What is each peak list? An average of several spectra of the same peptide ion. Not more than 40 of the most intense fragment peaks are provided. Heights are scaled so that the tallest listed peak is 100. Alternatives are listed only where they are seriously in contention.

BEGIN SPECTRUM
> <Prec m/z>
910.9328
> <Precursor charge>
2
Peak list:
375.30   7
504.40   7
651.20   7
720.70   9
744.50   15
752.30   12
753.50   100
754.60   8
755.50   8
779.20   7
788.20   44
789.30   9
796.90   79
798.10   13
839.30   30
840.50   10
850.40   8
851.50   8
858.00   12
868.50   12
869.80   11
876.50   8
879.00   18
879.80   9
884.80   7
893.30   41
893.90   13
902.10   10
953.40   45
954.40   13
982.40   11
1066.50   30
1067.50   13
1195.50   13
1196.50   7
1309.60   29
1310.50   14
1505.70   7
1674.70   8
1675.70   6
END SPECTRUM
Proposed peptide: VESPVNELNSTM(ox)EEVK
How sure: confident
Modified residues: oxidation on M12
Chemical formula: C75H125N19O31S
Theoretical neutral mass: 1819.8510 Da
Order not fixed by the main ion series: V1-E2, P4-V5, E14-V15
Peaks accounted for: 375.30: y3 | 504.40: y4 | 651.20: y5 | 752.30: y6 | 839.30: y7 | 953.40: y8 | 1066.50: y9 | 1195.50: y10 | 1309.60: y11 | 1505.70: y13 | 753.50: y13(2+) | 796.90: y14(2+) | 868.50: b8 | 982.40: b9 | 1674.70: b15 | 744.50: y13-H2O(2+) | 850.40: b8-H2O | 902.10: precursor-H2O(2+) | 954.40: y8 isotope | 1067.50: y9 isotope | 1196.50: y10 isotope | 1310.50: y11 isotope | 1675.70: b15 isotope

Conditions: Derived from Schizosaccharomyces pombe. Spectra were acquired by CID fragmentation. Low-resolution MS/MS; allow 0.5 m/z on fragment masses.